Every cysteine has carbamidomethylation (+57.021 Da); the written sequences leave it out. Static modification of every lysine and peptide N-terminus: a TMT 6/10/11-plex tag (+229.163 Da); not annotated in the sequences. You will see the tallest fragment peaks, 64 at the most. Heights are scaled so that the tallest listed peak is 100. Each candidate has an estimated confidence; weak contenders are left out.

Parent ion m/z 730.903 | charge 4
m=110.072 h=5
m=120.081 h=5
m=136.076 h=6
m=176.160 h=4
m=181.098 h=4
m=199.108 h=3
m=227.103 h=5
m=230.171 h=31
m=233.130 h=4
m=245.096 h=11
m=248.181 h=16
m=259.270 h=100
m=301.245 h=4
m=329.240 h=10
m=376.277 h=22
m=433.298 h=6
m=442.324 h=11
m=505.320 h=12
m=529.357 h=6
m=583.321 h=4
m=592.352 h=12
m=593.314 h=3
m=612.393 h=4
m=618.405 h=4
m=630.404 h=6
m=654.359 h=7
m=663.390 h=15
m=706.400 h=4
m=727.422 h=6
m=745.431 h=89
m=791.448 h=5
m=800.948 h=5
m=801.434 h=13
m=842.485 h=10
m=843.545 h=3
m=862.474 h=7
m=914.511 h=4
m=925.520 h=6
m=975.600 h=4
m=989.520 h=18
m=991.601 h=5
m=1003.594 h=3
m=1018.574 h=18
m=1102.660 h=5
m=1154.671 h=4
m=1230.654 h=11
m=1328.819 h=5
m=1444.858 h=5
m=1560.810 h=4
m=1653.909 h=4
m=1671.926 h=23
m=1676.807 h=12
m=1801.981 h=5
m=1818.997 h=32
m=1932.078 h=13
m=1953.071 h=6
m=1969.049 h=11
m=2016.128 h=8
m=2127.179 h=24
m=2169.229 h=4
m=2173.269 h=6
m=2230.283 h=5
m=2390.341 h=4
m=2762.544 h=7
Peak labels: {"376.277": "y1", "505.320": "y2", "592.352": "y3", "663.390": "y4", "791.448": "y5", "1018.574": "y7", "1230.654": "y9", "800.948": "y12^2", "1671.926": "y13", "1818.997": "y14", "1932.078": "y15", "329.240": "b1", "442.324": "b2", "529.357": "b3", "630.404": "b4", "745.431": "b5", "842.485": "b6", "989.520": "b7", "1653.909": "y13-H2O", "1801.981": "y14-NH3", "612.393": "b4-H2O", "727.422": "b5-H2O", "925.520": "b7-CH4SO", "1953.071": "b16-CH4SO", "301.245": "a1", "245.096": "PM(+15.99) internal", "120.081": "immonium F", "230.171": "intact tag"}
Top hit: VISTDPM(+15.99)IFATIRPN(+0.98)NIQASEK (prob. 90%) or VISTDPM(+15.99)IFATIRPNN(+0.98)IQASEK (prob. 5%)
PTMs: oxidation on M7 and deamidation on N15
Formula: C123[13C]8H216N30[15N]2O40S
Monoisotopic mass: 2919.5781 Da
Backbone bonds with an ion: 17 of 21
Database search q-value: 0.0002
Neutral mass: 2919.583 Da

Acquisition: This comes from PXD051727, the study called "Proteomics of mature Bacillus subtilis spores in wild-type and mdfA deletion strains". The sample was sourced from Bacillus subtilis PY79. Recorded for this sample: strain: PY79; material: mature spores; extract: high pH reversed-phase peptide fraction; fraction: 5. Digestion of the proteins employed trypsin. The data come from Orbitrap Fusion.